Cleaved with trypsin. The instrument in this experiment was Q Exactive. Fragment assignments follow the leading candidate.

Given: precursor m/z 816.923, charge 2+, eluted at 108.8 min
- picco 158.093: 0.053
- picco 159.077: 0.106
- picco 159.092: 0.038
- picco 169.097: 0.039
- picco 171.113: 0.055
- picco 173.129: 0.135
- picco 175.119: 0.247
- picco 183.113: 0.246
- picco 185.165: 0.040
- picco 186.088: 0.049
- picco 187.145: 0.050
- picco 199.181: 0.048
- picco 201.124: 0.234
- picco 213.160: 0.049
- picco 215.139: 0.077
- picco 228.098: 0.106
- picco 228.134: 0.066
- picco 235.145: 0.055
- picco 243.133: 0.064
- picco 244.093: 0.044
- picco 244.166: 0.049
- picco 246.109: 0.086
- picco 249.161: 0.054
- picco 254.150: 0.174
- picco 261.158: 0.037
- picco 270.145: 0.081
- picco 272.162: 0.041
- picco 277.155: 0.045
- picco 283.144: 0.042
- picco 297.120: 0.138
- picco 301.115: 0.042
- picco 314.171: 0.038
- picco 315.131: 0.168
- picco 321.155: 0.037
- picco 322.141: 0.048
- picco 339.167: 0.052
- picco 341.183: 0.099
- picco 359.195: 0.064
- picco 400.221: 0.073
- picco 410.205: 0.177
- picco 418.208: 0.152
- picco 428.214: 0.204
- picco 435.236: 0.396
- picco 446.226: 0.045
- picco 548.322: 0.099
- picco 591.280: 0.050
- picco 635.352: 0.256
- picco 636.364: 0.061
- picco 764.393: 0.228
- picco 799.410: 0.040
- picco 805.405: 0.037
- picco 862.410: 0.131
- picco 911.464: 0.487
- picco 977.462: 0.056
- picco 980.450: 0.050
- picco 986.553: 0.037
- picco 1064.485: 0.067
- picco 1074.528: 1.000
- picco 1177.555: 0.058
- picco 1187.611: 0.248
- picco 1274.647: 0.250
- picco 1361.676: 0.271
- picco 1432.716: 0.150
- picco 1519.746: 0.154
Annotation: 175.119 (y1), 435.236 (y3), 548.322 (y4), 635.352 (y5), 764.393 (y6), 911.464 (y7), 1074.528 (y8), 1187.611 (y9), 1274.647 (y10), 1361.676 (y11), 1432.716 (y12), 1519.746 (y13), 201.124 (b2), 272.162 (b3), 359.195 (b4), 446.226 (b5), 158.093 (y1-NH3), 321.155 (y2-NH3), 418.208 (y3-NH3), 183.113 (b2-H2O), 254.150 (b3-H2O), 341.183 (b4-H2O), 428.214 (b5-H2O), 173.129 (a2), 244.166 (a3), 159.077 (SA internal), 228.098 (SAS-H2O internal), 246.109 (SAS internal), 249.161 (IY-CO internal), 277.155 (IY internal)
Hits:
  ISASSIYFESLPYR: 99%
PTMs: none
Elemental formula: C76H113N17O23
Monoisotopic mass: 1631.8195 Da
Backbone bonds with an ion: 12 of 13
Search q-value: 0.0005
Residues whose order the peaks leave open: P12-Y13